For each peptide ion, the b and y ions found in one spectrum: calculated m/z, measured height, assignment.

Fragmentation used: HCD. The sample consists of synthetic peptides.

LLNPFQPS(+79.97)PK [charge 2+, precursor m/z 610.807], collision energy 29
{147.113, 17} <y1>;
{227.175, 66} <b2>;
{244.166, 62} <y2>;
{341.218, 35} <b3>;
{440.702, 25} <y7²⁺>;
{497.723, 38} <y8²⁺>;
{508.217, 50} <y4>;
{554.265, 12} <y9²⁺>;
{783.344, 13} <y6>;
{880.396, 100} <y7>;
{994.439, 45} <y8>

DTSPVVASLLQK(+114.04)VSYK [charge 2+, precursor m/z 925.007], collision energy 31
{147.113, 20} <y1>;
{217.082, 10} <b2>;
{310.176, 11} <y2>;
{397.208, 42} <y3>;
{401.167, 15} <b4>;
{496.277, 18} <y4>;
{500.235, 21} <b5>;
{599.304, 20} <b6>;
{670.341, 13} <b7>;
{738.414, 28} <y5>;
{773.454, 68} <y13²⁺>;
{816.970, 11} <y14²⁺>;
{866.473, 27} <y6>;
{867.493, 14} <y15²⁺>;
{979.557, 51} <y7>;
{1092.641, 26} <y8>;
{1179.673, 80} <y9>;
{1250.710, 100} <y10>;
{1349.779, 56} <y11>;
{1448.847, 9} <y12>

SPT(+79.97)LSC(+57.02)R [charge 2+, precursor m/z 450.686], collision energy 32
{175.119, 18} <y1>;
{185.092, 43} <b2>;
{335.150, 10} <y2>;
{366.106, 11} <b3>;
{407.170, 42} <y6²⁺>;
{422.182, 100} <y3>;
{535.266, 80} <y4>

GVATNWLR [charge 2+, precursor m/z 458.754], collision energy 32
{157.097, 40} <b2>;
{175.119, 23} <y1>;
{228.134, 8} <b3>;
{288.203, 9} <y2>;
{345.190, 2} <y5²⁺>;
{474.282, 15} <y3>;
{588.325, 33} <y4>;
{689.373, 46} <y5>;
{742.388, 19} <b7>;
{760.410, 100} <y6>

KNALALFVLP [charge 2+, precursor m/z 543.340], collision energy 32
{116.071, 100} <y1>;
{229.155, 26} <y2>;
{314.182, 2} <b3>;
{379.732, 5} <b7²⁺>;
{427.266, 3} <b4>;
{429.266, 2} <b8²⁺>;
{498.303, 5} <b5>;
{611.388, 25} <b6>;
{758.456, 51} <b7>;
{857.524, 58} <b8>;
{970.608, 17} <b9>

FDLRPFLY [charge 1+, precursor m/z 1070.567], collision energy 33
{263.103, 2} <b2>;
{295.165, 2} <y2>;
{532.288, 12} <b4>;
{539.286, 9} <y4>;
{695.388, 1} <y5>;
{808.472, 100} <y6>;
{889.493, 3} <b7>

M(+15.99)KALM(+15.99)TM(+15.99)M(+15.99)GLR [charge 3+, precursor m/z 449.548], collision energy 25
{175.119, 17} <y1>;
{230.633, 2} <b4²⁺>;
{246.634, 6} <y4²⁺>;
{276.138, 12} <b2>;
{288.203, 6} <y2>;
{304.151, 15} <b5²⁺>;
{320.151, 18} <y5²⁺>;
{345.224, 56} <y3>;
{347.175, 10} <b3>;
{354.675, 12} <b6²⁺>;
{370.675, 29} <y6²⁺>;
{444.193, 7} <y7²⁺>;
{460.259, 24} <b4>;
{492.260, 100} <y4>;
{500.735, 8} <y8²⁺>;
{501.710, 3} <b8²⁺>;
{530.221, 1} <b9²⁺>;
{536.253, 7} <y9²⁺>;
{600.301, 11} <y10²⁺>;
{607.294, 15} <b5>;
{639.295, 31} <y5>;
{708.342, 12} <b6>;
{740.343, 36} <y6>;
{855.377, 2} <b7>;
{887.378, 2} <y7>

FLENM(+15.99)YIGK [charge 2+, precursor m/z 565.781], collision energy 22
{147.113, 4} <y1>;
{204.134, 25} <y2>;
{261.160, 43} <b2>;
{317.218, 5} <y3>;
{390.202, 7} <b3>;
{435.705, 7} <y7²⁺>;
{480.282, 4} <y4>;
{492.247, 14} <y8²⁺>;
{627.317, 2} <y5>;
{651.281, 1} <b5>;
{741.360, 20} <y6>;
{814.344, 3} <b6>;
{870.403, 100} <y7>;
{927.428, 8} <b7>;
{983.487, 11} <y8>;
{984.450, 1} <b8>